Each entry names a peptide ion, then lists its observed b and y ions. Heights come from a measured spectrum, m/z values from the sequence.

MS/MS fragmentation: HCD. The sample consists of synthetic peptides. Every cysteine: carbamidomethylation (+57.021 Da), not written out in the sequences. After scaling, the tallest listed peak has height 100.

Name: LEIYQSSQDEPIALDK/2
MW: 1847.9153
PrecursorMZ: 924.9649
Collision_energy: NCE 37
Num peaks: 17
147.113 9 y1
243.134 100 b2
262.140 23 y2
356.218 16 b3
375.224 14 y3
446.261 31 y4
519.281 2 b4
559.345 2 y5
647.340 1 b5
656.398 37 y6
785.440 6 y7
900.467 5 y8
1028.526 2 y9
1115.558 4 y10
1202.590 9 y11
1330.649 2 y12
1493.712 2 y13

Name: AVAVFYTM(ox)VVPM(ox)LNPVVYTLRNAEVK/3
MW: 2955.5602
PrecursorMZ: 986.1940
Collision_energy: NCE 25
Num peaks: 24
147.113 2 y1
171.113 18 b2
242.150 58 b3
246.181 7 y2
341.218 36 b4
488.287 17 b5
547.304 3 y9²⁺
651.350 11 b6
694.898 5 y12²⁺
751.920 3 y13²⁺
752.398 8 b7
899.433 10 b8
930.506 100 y16²⁺
980.040 34 y17²⁺
998.502 13 b9
1029.574 16 y18²⁺
1093.600 3 y9
1103.092 12 y19²⁺
1153.616 16 y20²⁺
1194.623 3 b11
1235.148 14 y21²⁺
1308.682 11 y22²⁺
1388.790 7 y12
1860.005 3 y16

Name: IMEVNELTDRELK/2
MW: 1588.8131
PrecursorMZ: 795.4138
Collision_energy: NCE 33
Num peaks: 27
147.113 28 y1
245.132 79 b2
260.197 24 y2
374.174 82 b3
389.239 2 y3
473.243 10 b4
545.341 38 y4
559.296 13 y9²⁺
587.286 4 b5
608.830 28 y10²⁺
660.367 12 y5
665.819 4 b11²⁺
673.352 41 y11²⁺
716.328 7 b6
722.361 2 b12²⁺
738.872 52 y12²⁺
761.415 48 y6
829.412 2 b7
874.499 48 y7
1003.542 33 y8
1117.585 100 y9
1201.588 4 b10
1216.653 46 y10
1330.631 19 b11
1345.696 56 y11
1443.715 10 b12
1476.736 9 y12